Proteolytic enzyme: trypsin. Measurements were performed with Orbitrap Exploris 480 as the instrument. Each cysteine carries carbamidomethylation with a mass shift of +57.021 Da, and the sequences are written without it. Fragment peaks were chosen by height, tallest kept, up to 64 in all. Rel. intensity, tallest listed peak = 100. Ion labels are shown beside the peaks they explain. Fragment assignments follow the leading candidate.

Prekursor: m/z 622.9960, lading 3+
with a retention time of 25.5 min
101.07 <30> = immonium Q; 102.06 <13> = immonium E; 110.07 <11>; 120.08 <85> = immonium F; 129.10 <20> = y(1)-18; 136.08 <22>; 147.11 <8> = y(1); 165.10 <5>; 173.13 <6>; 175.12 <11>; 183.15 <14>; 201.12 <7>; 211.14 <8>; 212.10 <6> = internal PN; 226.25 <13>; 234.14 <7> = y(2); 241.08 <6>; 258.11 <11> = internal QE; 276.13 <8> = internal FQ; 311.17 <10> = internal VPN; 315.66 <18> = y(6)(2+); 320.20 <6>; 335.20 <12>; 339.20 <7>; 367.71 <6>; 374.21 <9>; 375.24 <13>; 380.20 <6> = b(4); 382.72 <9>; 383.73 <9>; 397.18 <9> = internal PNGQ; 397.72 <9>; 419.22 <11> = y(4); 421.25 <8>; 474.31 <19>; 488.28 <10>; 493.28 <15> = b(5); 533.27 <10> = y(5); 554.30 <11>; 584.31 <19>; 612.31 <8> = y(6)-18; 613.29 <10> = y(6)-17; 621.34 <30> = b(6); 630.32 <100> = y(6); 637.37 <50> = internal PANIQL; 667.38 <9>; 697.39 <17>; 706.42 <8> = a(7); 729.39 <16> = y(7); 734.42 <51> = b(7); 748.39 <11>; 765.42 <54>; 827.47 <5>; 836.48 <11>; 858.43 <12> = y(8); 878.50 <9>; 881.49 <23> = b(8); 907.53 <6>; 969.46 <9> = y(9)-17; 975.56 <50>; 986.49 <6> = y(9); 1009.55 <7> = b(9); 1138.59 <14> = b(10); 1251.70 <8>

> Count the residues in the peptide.
17 residues long.

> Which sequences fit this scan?
PPANIQLFQEVPNGQSK
Posterior probability: 0.99